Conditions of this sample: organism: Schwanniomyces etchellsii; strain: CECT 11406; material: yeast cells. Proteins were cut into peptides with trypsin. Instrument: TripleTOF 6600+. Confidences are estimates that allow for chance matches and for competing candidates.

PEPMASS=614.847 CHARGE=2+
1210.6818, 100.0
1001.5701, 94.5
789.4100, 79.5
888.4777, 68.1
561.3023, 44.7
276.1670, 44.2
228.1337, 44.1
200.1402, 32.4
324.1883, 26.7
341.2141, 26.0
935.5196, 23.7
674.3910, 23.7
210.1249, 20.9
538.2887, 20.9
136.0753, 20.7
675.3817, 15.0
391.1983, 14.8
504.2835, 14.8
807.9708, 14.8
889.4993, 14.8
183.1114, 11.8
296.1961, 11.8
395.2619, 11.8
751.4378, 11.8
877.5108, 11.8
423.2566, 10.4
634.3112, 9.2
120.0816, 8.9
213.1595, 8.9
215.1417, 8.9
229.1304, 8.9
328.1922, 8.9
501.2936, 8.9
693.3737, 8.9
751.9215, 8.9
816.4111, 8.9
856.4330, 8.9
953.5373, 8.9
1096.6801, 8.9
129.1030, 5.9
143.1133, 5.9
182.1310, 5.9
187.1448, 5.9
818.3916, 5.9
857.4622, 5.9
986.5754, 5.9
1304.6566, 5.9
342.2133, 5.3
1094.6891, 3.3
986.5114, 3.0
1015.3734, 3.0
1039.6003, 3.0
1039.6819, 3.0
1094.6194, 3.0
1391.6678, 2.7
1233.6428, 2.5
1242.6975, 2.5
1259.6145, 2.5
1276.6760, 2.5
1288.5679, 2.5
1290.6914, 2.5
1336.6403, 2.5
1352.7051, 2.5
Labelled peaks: 276.1670 y2; 391.1983 y3; 504.2835 y4; 561.3023 y5; 674.3910 y6; 789.4100 y7; 888.4777 y8; 1001.5701 y9; 501.2936 y9++; 228.1337 b2; 341.2141 b3; 953.5373 b9; 210.1249 b2-H2O; 324.1883 b3-NH3; 423.2566 b4-NH3; 538.2887 b5-NH3; 935.5196 b9-H2O; 200.1402 a2; 213.1595 internal VL
ID: QVLVDLGLDTR
Estimated confidence: confident, 99%
Chemical formula: C53H93N15O18 | Calculated mass: 1227.6823 Da | Share of listed intensity explained: 60% | Bond coverage: 8 of 10 | Precursor neutral mass: 1227.679 Da | Order not fixed by the main ion series: Q1-V2, T10-R11